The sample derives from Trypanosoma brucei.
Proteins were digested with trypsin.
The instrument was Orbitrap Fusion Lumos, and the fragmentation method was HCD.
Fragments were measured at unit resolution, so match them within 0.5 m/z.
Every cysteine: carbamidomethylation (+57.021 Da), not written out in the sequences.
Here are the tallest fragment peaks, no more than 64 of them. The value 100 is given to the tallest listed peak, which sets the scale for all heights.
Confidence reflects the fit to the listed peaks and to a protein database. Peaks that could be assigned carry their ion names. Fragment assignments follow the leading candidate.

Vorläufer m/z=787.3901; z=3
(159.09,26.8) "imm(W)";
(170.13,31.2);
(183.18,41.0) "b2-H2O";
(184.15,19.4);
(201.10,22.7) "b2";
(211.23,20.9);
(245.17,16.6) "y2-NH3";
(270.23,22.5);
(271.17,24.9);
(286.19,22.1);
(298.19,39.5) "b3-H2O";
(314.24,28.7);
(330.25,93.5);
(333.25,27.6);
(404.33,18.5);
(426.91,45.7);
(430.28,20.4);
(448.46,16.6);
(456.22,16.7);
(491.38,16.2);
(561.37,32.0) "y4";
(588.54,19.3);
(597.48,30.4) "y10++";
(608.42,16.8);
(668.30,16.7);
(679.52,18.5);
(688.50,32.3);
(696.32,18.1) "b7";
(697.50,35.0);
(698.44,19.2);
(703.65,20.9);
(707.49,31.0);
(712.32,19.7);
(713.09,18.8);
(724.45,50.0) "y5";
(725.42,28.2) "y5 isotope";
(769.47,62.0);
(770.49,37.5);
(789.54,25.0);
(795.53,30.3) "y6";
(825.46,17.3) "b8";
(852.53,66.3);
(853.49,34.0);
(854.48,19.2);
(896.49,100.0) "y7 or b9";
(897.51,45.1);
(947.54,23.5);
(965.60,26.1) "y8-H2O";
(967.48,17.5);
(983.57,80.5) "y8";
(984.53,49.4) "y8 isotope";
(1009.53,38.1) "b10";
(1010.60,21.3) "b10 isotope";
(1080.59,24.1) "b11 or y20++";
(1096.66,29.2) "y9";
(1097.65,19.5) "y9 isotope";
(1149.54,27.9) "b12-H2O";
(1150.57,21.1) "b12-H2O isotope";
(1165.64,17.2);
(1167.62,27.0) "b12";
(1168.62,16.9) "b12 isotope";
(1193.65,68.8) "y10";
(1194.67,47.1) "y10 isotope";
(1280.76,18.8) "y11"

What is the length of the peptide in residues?
It has 22 residues.

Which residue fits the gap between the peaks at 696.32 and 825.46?
Difference 129.14, in line with glutamate (E) (residue mass 129.04).

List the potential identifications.
* LSDGHGEEAIASPLSTAYWISR - 99%

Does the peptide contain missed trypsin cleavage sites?
It has none.